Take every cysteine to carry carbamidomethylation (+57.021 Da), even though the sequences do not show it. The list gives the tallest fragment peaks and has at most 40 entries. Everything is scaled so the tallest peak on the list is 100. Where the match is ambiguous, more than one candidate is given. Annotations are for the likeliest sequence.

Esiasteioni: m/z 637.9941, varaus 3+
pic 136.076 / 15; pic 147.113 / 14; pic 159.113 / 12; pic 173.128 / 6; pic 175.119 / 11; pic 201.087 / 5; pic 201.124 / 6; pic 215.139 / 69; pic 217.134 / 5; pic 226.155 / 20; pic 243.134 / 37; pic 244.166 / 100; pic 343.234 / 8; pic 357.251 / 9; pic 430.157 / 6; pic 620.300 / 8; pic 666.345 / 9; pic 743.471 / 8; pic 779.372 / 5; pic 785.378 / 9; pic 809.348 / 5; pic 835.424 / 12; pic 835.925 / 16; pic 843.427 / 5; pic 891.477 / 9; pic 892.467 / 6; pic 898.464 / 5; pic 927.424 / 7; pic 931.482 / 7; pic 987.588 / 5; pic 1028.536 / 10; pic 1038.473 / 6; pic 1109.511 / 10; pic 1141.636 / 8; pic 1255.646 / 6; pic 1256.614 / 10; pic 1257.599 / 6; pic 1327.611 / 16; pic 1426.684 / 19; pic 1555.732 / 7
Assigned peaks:
* 147.113 = y1 +K
* 244.166 = y2 +P
* 343.234 = y3 +V
* 891.477 = y8
* 1028.536 = y9 +H
* 835.424 = y15^2+
* 243.134 = b2 +LE
* 785.378 = b14^2+
* 226.155 = y2-18
* 215.139 = a2
* 201.087 = int. EA
* 430.157 = int. AEND
* 835.925 = y15^2+ 13C
Shortlist:
* LEAENDVLHCVAFAVPK [90%]
Modified residues: only the fixed ones | Monoisotopic mass: 1910.9560 Da | Share of listed intensity explained: 58% | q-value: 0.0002 | Protein match: Alpha-2-macroglobulin (A2M, P01023) | Species: Homo sapiens | Measured neutral mass: 1910.960 Da | Termini: one end was not made by the enzyme | Order taken from the database: L1-E2, A3-L8, C10-A14

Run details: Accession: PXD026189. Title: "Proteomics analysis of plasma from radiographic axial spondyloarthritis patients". Taxonomy: Homo sapiens. Digestion: trypsin. The data come from Q Exactive HF.